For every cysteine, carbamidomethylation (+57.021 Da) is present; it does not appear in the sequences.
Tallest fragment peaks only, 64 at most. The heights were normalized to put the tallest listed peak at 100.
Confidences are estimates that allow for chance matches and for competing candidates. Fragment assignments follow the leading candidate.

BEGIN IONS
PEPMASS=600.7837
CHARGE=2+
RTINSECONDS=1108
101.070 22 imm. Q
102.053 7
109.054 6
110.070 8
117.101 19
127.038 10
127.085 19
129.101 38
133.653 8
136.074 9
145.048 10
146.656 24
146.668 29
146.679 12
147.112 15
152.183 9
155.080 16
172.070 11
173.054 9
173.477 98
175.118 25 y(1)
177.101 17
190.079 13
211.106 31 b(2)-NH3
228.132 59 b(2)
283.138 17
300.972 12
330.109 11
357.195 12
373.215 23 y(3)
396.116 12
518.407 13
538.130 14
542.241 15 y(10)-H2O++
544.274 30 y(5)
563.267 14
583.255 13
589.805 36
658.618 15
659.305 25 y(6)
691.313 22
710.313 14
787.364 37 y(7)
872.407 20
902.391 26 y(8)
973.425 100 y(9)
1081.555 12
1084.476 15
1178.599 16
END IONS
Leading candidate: VQADQDGNPTR [secure, 99%]
Elemental formula: C47H77N17O20 | Calculated mass: 1199.5531 Da | Mass error: -0.2 ppm | Share of listed intensity explained: 37% | Bond coverage: 7 of 10 | Neutral mass: 1199.553 Da

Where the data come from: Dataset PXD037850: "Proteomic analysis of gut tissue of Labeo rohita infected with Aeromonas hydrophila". Sample: Labeo rohita. Experimental condition: material: intestine tissue; treatment: vehicle (PBS injection); time: 48 hours post infection. Proteins were cut into peptides with trypsin. The mass spectrometer used was Orbitrap Fusion, with HCD as the fragmentation method.